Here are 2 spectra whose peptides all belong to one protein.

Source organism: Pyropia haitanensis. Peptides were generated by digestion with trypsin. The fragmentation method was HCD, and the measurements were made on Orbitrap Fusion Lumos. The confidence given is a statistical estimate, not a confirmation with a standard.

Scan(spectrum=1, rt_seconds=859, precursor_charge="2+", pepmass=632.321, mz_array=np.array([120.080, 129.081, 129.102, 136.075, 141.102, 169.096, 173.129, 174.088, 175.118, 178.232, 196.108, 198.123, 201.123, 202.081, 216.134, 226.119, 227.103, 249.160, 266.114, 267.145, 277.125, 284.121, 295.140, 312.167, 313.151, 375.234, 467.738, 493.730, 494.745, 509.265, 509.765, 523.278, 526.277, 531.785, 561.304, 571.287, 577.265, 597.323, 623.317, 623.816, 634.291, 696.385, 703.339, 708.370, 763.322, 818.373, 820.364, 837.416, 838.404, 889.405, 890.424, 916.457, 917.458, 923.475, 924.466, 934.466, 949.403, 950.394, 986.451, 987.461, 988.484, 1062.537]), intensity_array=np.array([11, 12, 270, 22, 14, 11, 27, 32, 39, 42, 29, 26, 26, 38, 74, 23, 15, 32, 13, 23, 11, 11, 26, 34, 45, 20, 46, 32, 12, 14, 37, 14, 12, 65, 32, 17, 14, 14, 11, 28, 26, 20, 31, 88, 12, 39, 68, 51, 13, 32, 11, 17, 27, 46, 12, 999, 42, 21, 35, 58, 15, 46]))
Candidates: {"NSKPEFGESIR": "99%"}
Interpreted peaks:
F immonium	120.080
int SI-CO	173.129
a2+	174.088
y1+	175.118
int SK-H2O	198.123
int SI	201.123
b2+	202.081
int SK	216.134
int PE	227.103
b3-H2O+	312.167
b3-NH3+	313.151
y3+	375.234
y8++	467.738
y9-NH3++	523.278
y9++	531.785
y5+	561.304
p-H2O++	623.317
p-NH3++	623.816
b6+	703.339
y6+	708.370
y7+	837.416
b8+	889.405
y8-H2O+	916.457
y8+	934.466
y9+	1062.537

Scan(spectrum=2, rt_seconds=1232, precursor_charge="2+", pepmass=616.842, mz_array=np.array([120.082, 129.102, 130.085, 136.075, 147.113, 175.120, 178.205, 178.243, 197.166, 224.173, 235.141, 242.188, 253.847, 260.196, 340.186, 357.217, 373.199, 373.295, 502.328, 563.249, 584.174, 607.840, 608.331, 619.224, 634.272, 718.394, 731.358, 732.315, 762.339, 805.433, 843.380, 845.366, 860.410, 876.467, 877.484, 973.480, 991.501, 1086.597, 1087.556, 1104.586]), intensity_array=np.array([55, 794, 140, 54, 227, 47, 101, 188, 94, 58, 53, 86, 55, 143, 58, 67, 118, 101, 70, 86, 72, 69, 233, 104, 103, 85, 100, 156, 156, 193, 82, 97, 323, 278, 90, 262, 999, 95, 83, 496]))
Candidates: {"KLDASSEELLK": "99%"}
Interpreted peaks:
y1-H2O+	129.102
y1-NH3+	130.085
y1+	147.113
b2-H2O+	224.173
b2+	242.188
y2+	260.196
b3-NH3+	340.186
b3+	357.217
y4+	502.328
p-H2O++	607.840
p-NH3++	608.331
y6+	718.394
b7+	731.358
y7+	805.433
b8-NH3+	843.380
b8+	860.410
y8+	876.467
b9+	973.480
y9+	991.501
y10-NH3+	1087.556
y10+	1104.586

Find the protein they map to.
ATP synthase subunit alpha, chloroplastic (atpA, M9PQN6).

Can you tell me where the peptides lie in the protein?
NSKPEFGESIR (467-477), KLDASSEELLK (481-491).

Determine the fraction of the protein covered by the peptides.
The peptides include 22 of the 504 residues of the protein (4%).